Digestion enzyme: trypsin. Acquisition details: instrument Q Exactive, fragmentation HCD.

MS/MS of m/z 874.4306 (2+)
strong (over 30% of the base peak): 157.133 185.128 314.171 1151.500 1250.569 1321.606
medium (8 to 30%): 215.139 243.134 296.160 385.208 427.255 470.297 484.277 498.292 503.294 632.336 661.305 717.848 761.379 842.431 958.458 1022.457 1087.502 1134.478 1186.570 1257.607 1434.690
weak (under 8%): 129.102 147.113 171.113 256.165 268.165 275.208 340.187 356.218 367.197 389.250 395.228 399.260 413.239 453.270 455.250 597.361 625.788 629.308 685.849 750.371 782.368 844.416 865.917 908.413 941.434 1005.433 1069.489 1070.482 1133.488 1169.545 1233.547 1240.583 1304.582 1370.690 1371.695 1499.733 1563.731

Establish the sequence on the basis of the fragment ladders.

The 2+ precursor ion, m/z 874.4306, has neutral mass 1746.847 Da.

The y ions, taken from the C-terminus, build up from water plus a proton (19.018):
y1 147.113: +128.095 = K
y2 275.208: +128.095 = K
y3 389.250: +114.042 = N
y4 503.294: +114.044 = N
y5 632.336: +129.042 = E
y6 761.379: +129.043 = E
y7 908.413: +147.034 = M(+15.99)
y8 1022.457: +114.044 = N
y9 1151.500: +129.043 = E
y10 1250.569: +99.069 = V
y11 1321.606: +71.037 = A
y12 1434.690: +113.084 = L/I
y13 1563.731: +129.041 = E
From the last y ion to the intact peptide (MH+): 184.12 = a gap that may be A + L/I (this step gives no order)

b ions: N-terminus first, starting mass one proton (1.007):
b2 185.128: +184.121 = a gap that may be A + L/I (this step gives no order)
b3 314.171: +129.043 = E
b4 427.255: +113.084 = L/I
b5 498.292: +71.037 = A
b6 597.361: +99.069 = V

What the steps support is <184.121>ELAVENM(ox)EENNKK; they leave the rest open. L is written for L/I.

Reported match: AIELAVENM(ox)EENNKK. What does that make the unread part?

184.121 Da is AI, whose residues add up to 184.121.
The peptide's calculated mass is 1746.846 Da.

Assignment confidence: 99%
Marked peaks: 147.113 = y1, 275.208 = y2, 389.250 = y3, 503.294 = y4, 632.336 = y5, 761.379 = y6, 908.413 = y7, 1022.457 = y8, 1151.500 = y9, 1250.569 = y10, 625.788 = y10++, 1321.606 = y11, 661.305 = y11++, 1434.690 = y12, 717.848 = y12++, 1563.731 = y13, 782.368 = y13++, 185.128 = b2, 314.171 = b3, 427.255 = b4, 498.292 = b5, 597.361 = b6, 129.102 = y1-H2O, 844.416 = y7-CH4SO, 958.458 = y8-CH4SO, 1005.433 = y8-NH3, 1087.502 = y9-CH4SO, 1133.488 = y9-H2O, 1134.478 = y9-NH3, 1186.570 = y10-CH4SO, 1233.547 = y10-NH3, 1257.607 = y11-CH4SO, 1304.582 = y11-NH3, 629.308 = y11-CH4SO++, 1370.690 = y12-CH4SO, 685.849 = y12-CH4SO++, 1499.733 = y13-CH4SO, 750.371 = y13-CH4SO++, 296.160 = b3-H2O, 157.133 = a2, 399.260 = a4, 470.297 = a5, 842.431 = precursor-CH4SO++, 865.917 = precursor-NH3++, 171.113 = AV internal, 215.139 = IE-CO internal, 243.134 = IE internal, 356.218 = IEL internal, 413.239 = ELAV internal, 1371.695 = y12-CH4SO iso1